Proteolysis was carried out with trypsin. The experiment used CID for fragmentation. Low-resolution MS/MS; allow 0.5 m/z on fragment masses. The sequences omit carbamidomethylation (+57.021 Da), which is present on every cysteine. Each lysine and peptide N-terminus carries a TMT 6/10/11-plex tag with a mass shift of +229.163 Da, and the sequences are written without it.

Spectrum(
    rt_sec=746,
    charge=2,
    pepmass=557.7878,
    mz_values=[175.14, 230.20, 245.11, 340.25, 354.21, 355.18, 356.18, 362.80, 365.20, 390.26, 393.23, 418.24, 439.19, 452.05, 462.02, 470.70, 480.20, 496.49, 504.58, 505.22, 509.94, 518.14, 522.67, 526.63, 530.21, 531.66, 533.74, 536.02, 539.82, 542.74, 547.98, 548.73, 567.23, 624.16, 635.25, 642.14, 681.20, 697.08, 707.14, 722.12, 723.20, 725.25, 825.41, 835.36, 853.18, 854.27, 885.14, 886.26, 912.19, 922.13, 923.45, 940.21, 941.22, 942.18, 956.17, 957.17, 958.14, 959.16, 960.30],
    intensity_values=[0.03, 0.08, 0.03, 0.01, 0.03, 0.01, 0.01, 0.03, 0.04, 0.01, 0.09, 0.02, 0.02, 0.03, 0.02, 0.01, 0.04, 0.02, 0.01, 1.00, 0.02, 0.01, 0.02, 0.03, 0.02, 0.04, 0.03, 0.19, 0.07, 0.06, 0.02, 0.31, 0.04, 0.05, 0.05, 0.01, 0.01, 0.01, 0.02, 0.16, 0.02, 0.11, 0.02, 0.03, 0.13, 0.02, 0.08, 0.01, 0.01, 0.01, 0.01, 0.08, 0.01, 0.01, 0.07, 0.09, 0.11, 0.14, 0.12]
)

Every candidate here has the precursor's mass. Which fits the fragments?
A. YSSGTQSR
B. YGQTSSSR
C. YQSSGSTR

Choice A (YSSGTQSR). The b and y ions that match come to 12 for A, 5 for B and 5 for C.

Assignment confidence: very strong, 99%
Explained peaks:
* 175.14 = y1
* 635.25 = y6
* 722.12 = y7
* 393.23 = b1
* 480.20 = b2
* 567.23 = b3
* 624.16 = b4
* 725.25 = b5
* 853.18 = b6
* 940.21 = b7
* 245.11 = y2-NH3
* 707.14 = b5-H2O
* 835.36 = b6-H2O
* 365.20 = a1
* 452.05 = a2
* 548.73 = prec-H2O^2
* 723.20 = y7 isotope
* 854.27 = b6 isotope
* 941.22 = b7 isotope